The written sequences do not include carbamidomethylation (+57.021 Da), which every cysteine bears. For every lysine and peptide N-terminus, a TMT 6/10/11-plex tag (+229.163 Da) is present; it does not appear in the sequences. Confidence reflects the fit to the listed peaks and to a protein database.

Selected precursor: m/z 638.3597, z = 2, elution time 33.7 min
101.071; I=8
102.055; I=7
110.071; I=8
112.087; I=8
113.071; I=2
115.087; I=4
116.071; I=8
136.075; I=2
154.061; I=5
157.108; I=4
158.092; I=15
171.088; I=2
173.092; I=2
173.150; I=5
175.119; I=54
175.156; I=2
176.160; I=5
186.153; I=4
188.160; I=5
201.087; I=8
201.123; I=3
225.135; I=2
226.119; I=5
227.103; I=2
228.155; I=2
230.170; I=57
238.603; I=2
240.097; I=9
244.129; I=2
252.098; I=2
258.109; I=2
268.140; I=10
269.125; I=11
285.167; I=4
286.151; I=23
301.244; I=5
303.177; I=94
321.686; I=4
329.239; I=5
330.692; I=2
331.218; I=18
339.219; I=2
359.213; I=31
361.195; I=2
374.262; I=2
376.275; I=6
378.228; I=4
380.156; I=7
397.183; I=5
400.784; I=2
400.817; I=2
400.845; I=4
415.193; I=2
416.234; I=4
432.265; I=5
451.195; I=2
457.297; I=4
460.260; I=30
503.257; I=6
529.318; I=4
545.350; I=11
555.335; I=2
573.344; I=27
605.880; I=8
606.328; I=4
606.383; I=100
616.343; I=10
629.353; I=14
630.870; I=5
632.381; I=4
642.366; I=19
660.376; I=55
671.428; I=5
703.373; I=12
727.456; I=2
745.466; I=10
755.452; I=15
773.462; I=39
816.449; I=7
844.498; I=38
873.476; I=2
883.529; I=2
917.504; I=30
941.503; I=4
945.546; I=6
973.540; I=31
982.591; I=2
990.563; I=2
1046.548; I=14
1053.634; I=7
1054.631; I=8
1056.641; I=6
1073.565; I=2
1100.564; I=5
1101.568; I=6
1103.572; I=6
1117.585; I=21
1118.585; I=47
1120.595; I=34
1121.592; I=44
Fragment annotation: [(175.119, "y1"), (303.177, "y2"), (503.257, "y4"), (616.343, "y5"), (703.373, "y6"), (816.449, "y7"), (917.504, "y8"), (359.213, "b1"), (460.260, "b2"), (573.344, "b3"), (660.376, "b4"), (773.462, "b5"), (844.498, "b6"), (973.540, "b7"), (157.108, "y1-18"), (158.092, "y1-17"), (285.167, "y2-18"), (286.151, "y2-17"), (415.193, "y3-17"), (555.335, "b3-18"), (642.366, "b4-18"), (755.452, "b5-18"), (331.218, "a1"), (432.265, "a2"), (545.350, "a3"), (632.381, "a4"), (745.466, "a5"), (945.546, "a7"), (629.353, "precursor-18^2+"), (173.092, "internal-AE-28"), (201.087, "internal-AE"), (201.123, "internal-IS"), (240.097, "internal-EQ-18"), (258.109, "internal-EQ"), (101.071, "imm. Q"), (102.055, "imm. E"), (112.087, "imm. R-17"), (230.170, "intact tag")]
ID: ETISLAEQR
Posterior probability: 99%
Elemental formula: C51[13C]4H95N14[15N]O19; Error: +1.2 ppm; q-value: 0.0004; Residues the ladder does not order: none

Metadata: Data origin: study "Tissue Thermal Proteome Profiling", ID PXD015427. The sample was sourced from Rattus norvegicus. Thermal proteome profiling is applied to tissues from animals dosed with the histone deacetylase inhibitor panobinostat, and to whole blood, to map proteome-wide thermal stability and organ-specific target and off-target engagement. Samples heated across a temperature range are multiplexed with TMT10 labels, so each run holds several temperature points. The proteins were cleaved with trypsin. Instrument used: Q Exactive. Fragmentation used: HCD.